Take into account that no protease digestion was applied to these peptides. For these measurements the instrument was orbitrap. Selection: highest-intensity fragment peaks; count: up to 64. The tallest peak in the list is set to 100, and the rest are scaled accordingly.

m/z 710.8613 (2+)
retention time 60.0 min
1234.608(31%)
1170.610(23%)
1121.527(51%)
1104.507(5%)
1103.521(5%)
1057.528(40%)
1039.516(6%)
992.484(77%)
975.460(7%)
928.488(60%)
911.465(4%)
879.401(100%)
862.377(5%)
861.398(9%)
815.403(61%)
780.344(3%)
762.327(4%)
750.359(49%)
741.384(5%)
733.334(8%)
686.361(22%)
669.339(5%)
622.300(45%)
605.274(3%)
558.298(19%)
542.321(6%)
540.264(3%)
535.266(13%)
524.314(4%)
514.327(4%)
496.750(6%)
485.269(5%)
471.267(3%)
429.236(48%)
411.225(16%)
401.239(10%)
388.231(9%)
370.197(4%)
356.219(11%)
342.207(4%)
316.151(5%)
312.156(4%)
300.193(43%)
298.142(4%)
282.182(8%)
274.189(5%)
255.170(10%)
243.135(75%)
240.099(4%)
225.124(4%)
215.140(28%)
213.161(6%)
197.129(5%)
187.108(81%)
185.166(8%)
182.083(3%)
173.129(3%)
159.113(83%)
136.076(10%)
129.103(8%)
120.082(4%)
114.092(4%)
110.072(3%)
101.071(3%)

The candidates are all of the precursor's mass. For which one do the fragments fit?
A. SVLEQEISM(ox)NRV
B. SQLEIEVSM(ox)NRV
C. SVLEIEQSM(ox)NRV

C. b and y ions matched in the spectrum: 11 for A, 4 for B and 14 for C.

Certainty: 0.99
Ions assigned:
y2 +RV	274.189
y3 +N	388.231
y4 +M(ox)	535.266
y5 +S	622.300
y6 +Q	750.359
y7 +E	879.401
y8 +I	992.484
y8++	496.750
y9 +E	1121.527
y10 +L	1234.608
b2 +SV	187.108
b3 +L	300.193
b4 +E	429.236
b5 +I	542.321
y4-CH4SO	471.267
y5-CH4SO	558.298
y5-NH3	605.274
y6-CH4SO	686.361
y6-NH3	733.334
y7-CH4SO	815.403
y7-H2O	861.398
y7-NH3	862.377
y8-CH4SO	928.488
y8-NH3	975.460
y9-CH4SO	1057.528
y9-H2O	1103.521
y9-NH3	1104.507
y10-CH4SO	1170.610
b3-H2O	282.182
b4-H2O	411.225
b5-H2O	524.314
a2	159.113
a4	401.239
a5	514.327
int. VL-CO	185.166
int. VL	213.161
int. LE-CO	215.140
int. LE-H2O	225.124
int. LE	243.135
int. LEI	356.219
imm(Q)	101.071